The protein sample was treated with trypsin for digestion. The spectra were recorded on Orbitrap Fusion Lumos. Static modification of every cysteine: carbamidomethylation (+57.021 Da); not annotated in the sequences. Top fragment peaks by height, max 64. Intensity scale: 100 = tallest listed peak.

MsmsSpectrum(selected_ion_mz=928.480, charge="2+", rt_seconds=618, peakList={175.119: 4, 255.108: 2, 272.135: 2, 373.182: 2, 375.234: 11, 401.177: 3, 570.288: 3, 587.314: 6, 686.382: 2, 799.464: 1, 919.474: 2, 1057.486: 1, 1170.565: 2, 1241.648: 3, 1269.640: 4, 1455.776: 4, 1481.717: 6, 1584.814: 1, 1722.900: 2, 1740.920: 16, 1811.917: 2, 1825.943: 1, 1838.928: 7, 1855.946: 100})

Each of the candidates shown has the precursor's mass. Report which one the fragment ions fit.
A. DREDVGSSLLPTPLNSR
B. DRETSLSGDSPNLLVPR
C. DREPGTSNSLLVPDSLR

Best fit: C

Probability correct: 0.99
Peak assignments: y1 175.12, y3 375.23, y5 587.31, y6 686.38, y7 799.46, y14 1455.78, y15 1584.81, y16 1740.92, b2 272.14, b3 401.18, b10 1057.49, b11 1170.57, b12 1269.64, b14 1481.72, y5-NH3 570.29, y16-H2O 1722.90, b2-NH3 255.11, a3 373.18, a12 1241.65, precursor-H2O²⁺ 919.47, precursor 1855.95